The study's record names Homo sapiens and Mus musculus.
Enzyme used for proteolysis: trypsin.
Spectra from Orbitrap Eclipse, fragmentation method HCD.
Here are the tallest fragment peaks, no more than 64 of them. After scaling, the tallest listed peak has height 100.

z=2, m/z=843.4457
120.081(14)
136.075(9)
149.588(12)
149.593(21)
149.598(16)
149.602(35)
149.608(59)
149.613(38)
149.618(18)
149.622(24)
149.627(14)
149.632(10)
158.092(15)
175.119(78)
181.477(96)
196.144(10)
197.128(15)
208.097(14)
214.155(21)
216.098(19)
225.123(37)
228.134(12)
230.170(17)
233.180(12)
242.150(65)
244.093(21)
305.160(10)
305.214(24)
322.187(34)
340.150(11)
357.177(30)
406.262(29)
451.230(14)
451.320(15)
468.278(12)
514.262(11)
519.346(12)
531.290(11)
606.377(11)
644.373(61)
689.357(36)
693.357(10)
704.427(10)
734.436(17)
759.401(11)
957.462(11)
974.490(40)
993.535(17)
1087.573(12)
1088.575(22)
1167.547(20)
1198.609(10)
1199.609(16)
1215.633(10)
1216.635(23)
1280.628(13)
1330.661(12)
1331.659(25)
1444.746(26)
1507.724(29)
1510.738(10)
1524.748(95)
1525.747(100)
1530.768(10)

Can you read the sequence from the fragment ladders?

With m/z 843.4457 and charge 2+, the precursor has a neutral mass of 1684.877 Da.

y series, reading in from the C-terminus, initial value water plus a proton (19.018):
y1 175.119: +156.101 = R
y2 322.187: +147.068 = F
y3 451.230: +129.043 = E
y5 693.357: +242.127 = a gap that could be E + L/I
y(n) 1167.547: +474.190 = a gap, left open
y(n) 1280.628: +113.081 = L/I
Spacing between the final y ion and MH+: 405.26 = T with the terminal +304.21

b ladder from the N-terminus, baseline proton = 1.007:
b1 406.262: +405.255 = T with the terminal +304.21
b2 519.346: +113.084 = L/I
b3 606.377: +87.031 = S
b4 734.436: +128.059 = Q
b6 993.535: +259.099 = a gap that could be C(+57.02) + V, or M + Q

From these steps alone: [+304.2071]-TLSQ<259.099><242.127>EFR. Any L could be I.

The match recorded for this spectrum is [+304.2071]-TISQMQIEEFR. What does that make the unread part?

MQ weighs 259.099, for the gap of 259.099.
IE weighs 242.127, for the gap of 242.127.
Whole peptide: calculated 1684.878 Da, measured 1684.877.

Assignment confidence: 99%
Explained peaks: y1 175.119, y2 322.187, y3 451.230, y5 693.357, y9 1167.547, y10 1280.628, b1 406.262, b2 519.346, b3 606.377, b4 734.436, b6 993.535, y1-NH3 158.092, y2-NH3 305.160, imm F 120.081, whole tag 305.214